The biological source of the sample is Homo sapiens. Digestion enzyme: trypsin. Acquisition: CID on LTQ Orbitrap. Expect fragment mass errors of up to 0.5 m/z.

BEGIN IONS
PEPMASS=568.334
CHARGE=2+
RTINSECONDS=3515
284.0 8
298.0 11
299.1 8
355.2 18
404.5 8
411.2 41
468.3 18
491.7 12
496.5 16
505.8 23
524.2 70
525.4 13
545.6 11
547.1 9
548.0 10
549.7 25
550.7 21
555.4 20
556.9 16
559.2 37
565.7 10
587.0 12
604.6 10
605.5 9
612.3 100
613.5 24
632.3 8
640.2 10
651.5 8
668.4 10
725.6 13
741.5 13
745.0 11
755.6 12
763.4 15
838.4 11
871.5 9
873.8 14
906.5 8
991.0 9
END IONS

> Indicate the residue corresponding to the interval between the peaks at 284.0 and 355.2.
The gap is 71.2, which matches alanine (A), residue mass 71.0.

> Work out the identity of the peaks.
{"284.0": "y2", "355.2": "y3", "468.3": "y4", "555.4": "y5", "612.3": "y6", "838.4": "y8", "298.0": "b3", "411.2": "b4", "524.2": "b5", "668.4": "b7", "651.5": "b7-NH3", "763.4": "b8-H2O", "559.2": "p-H2O 2+"}

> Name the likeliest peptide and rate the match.
SPILLGSLAHQ
Confidence: 0.99

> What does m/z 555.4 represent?
You are looking at y5 at m/z 555.4, which corresponds to the last 5 residues (SLAHQ), charge 1+.